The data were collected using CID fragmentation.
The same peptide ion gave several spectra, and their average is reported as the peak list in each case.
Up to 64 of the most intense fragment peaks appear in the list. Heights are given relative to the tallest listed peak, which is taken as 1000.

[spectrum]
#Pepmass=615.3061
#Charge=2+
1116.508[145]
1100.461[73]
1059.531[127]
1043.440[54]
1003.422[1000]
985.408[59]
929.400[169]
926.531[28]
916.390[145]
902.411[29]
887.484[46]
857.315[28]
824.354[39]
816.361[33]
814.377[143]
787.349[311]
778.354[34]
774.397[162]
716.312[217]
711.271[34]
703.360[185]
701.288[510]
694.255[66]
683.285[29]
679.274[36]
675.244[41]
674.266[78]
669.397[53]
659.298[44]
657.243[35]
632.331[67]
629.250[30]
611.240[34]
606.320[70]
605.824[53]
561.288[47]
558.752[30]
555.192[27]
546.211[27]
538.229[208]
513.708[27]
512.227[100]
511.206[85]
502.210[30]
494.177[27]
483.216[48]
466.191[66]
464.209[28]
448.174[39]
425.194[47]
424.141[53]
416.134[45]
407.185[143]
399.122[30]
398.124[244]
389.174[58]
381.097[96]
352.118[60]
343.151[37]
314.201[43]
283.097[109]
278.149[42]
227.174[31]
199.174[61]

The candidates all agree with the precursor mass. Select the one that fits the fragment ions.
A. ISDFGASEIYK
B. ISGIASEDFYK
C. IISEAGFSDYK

Answer: C, IISEAGFSDYK.

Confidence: secure
Assigned peaks:
425.19 → y3
512.23 → y4
659.30 → y5
716.31 → y6
787.35 → y7
916.39 → y8
1003.42 → y9
502.21 → y9++
1116.51 → y10
558.75 → y10++
227.17 → b2
314.20 → b3
407.19 → y3-H2O
985.41 → y9-H2O
902.41 → b9-H2O
199.17 → a2